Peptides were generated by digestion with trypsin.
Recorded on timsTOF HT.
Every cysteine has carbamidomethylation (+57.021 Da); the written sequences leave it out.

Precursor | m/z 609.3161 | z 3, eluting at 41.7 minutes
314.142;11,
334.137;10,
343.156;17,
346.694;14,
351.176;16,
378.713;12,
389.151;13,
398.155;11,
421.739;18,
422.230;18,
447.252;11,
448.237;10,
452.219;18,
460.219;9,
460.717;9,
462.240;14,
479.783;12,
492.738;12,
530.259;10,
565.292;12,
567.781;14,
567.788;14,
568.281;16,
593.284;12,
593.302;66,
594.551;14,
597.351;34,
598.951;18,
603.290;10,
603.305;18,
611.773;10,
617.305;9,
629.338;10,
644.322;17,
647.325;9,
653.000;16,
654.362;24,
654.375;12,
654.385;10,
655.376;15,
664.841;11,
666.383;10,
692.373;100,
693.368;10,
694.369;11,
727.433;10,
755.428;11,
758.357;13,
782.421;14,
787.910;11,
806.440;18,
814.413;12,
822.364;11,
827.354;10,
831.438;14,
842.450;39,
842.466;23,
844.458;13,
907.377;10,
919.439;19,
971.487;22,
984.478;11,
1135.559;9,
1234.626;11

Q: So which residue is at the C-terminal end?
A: Lysine, written K.

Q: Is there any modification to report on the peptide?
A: Negative.

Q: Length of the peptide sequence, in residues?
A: The peptide has 15 residues.

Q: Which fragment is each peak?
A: y(4) at 597.351; y(5) +G at 654.375; y(6) +T at 755.428; y(7) +S at 842.450; y(8) +E at 971.487; y(9)²⁺ +Y at 567.781; y(10)²⁺ +V at 617.305; y(13)²⁺ +VEI at 787.910; b(3) +HNV at 351.176; b(5) +EI at 593.302; b(6) +V at 692.373; b(6)²⁺ at 346.694; b(8) +YE at 984.478; b(8)²⁺ at 492.738; y(11)-H2O²⁺ at 664.841; precursor-H2O³⁺ at 603.305; y(9)²⁺+i at 568.281

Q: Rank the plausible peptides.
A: HNVEIVYESTGFFRK (confidence 99%)